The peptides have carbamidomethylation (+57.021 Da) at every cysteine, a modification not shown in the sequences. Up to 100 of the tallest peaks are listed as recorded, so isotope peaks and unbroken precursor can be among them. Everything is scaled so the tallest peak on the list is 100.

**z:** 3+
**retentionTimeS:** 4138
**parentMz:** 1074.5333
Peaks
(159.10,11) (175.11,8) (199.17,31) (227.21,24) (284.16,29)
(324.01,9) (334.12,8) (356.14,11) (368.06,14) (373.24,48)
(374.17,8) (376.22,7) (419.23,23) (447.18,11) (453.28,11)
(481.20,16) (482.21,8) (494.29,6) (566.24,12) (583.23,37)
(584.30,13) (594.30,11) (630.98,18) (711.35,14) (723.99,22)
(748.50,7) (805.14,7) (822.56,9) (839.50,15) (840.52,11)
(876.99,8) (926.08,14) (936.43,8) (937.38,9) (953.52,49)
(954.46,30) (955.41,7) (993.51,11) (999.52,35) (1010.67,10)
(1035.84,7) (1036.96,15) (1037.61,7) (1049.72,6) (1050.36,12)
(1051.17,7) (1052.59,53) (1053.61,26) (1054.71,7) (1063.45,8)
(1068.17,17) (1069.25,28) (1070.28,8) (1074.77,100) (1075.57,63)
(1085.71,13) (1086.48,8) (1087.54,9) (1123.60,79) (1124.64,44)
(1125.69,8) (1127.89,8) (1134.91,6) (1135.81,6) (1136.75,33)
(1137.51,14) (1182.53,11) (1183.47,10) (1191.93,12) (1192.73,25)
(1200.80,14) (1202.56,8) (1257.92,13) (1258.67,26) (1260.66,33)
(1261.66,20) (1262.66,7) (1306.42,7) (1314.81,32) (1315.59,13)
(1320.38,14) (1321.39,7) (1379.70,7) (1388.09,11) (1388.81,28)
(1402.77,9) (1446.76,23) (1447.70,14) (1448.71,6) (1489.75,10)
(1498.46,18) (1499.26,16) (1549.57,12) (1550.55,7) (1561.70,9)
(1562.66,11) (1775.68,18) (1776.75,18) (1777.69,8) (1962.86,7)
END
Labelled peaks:
m/z 175.11: y1
m/z 373.24: y3
m/z 583.23: y5
m/z 711.35: y6
m/z 839.50: y7
m/z 953.52: y8
m/z 1052.59: y9
m/z 1123.60: y10
m/z 1260.66: y11
m/z 630.98: y11^2
m/z 1446.76: y12
m/z 1561.70: y13
m/z 1010.67: y17^2
m/z 1068.17: y18^2
m/z 1136.75: y19^2
m/z 1200.80: y20^2
m/z 1314.81: y22^2
m/z 876.99: y22^3
m/z 1388.09: y23^2
m/z 926.08: y23^3
m/z 1498.46: y25^2
m/z 999.52: y25^3
m/z 1036.96: y26^3
m/z 227.21: b2
m/z 284.16: b3
m/z 447.18: b4
m/z 594.30: b5
m/z 1087.54: b9
m/z 1202.56: b10
m/z 1775.68: b15
m/z 1085.71: b18^2
m/z 1134.91: b19^2
m/z 1320.38: b22^2
m/z 199.17: a2
m/z 419.23: a4
m/z 356.14: y3-17 or y6^2
m/z 566.24: y5-17 or a5
m/z 723.99: y12^2 or b18^3
m/z 159.10: imm W
m/z 374.17: y3 isotope
m/z 584.30: y5 isotope
m/z 954.46: y8 isotope
m/z 1053.61: y9 isotope
m/z 1124.64: y10 isotope
m/z 1447.70: y12 isotope
m/z 1562.66: y13 isotope
m/z 1776.75: b15 isotope
Potential peptides:
#1 ILGYFLDQHDSEELDWHAVNQQPIPTR [0.99]
Modifications: none
Share of listed intensity explained: 59%
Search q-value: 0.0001
Protein's organism: Homo sapiens
Precursor neutral mass: 3220.578 Da
Order taken from the database: L6-D7, S11-L14, P23-I24, P25-T26

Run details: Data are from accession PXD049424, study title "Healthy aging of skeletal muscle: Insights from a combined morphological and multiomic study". Biological source: Homo sapiens. Proteins were subjected to digestion with trypsin. Spectra were recorded on Orbitrap Fusion Lumos using HCD fragmentation. Fragments were measured at unit resolution, so match them within 0.5 m/z.